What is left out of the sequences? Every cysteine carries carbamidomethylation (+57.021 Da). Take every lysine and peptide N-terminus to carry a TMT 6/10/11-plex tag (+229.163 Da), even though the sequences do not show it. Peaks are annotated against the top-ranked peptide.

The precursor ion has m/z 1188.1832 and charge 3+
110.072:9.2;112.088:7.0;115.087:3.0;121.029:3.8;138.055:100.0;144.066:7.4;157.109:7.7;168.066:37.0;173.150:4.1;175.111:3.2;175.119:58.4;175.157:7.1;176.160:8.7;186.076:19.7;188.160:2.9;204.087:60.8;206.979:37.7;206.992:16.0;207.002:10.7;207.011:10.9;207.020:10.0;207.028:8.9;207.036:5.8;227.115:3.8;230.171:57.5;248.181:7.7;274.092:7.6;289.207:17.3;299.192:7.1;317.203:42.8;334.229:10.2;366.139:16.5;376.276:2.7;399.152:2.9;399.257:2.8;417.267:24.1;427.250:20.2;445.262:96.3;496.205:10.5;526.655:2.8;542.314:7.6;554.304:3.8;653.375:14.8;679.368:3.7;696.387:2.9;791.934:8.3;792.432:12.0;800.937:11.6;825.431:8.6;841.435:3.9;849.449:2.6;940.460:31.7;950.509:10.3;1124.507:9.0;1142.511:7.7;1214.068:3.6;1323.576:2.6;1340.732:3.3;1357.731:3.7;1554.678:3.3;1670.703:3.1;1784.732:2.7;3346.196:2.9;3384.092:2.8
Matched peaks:
110.072  imm(H)
112.088  imm(R-NH3)
157.109  y1-H2O
175.119  y1
230.171  whole tag
289.207  a1
317.203  b1
399.152  PGED internal
417.267  a2
427.250  b2-H2O
445.262  b2
496.205  PPGED internal
542.314  b3
554.304  y4
653.375  y5
679.368  y12++
696.387  b5
791.934  y14-H3PO4++
792.432  y14-H3PO4++ iso1
825.431  b6
849.449  y15-H3PO4++
940.460  b7
950.509  y8
1124.507  b9-H2O
1142.511  b9
1357.731  y12
1554.678  b13-H3PO4
1784.732  b15-H3PO4
Peptide: SQPPGEDSDT(ph)DVDDDS(ph)RPPGRPAEVHLER
How sure: moderate
Alternative assignments: SQPPGEDS(ph)DTDVDDDS(ph)RPPGRPAEVHLER - very weak
The fragments leave the site open.

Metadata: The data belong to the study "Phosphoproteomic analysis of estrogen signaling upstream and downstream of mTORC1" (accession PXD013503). The sample derives from Homo sapiens. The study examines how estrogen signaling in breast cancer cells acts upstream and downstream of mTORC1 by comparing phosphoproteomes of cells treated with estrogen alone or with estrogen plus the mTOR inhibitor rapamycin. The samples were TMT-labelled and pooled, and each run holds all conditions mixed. Recorded for this sample: strain: MCF-7; material: cells; mixed conditions: estrogen; estrogen plus rapamycin. MS instrument: Q Exactive.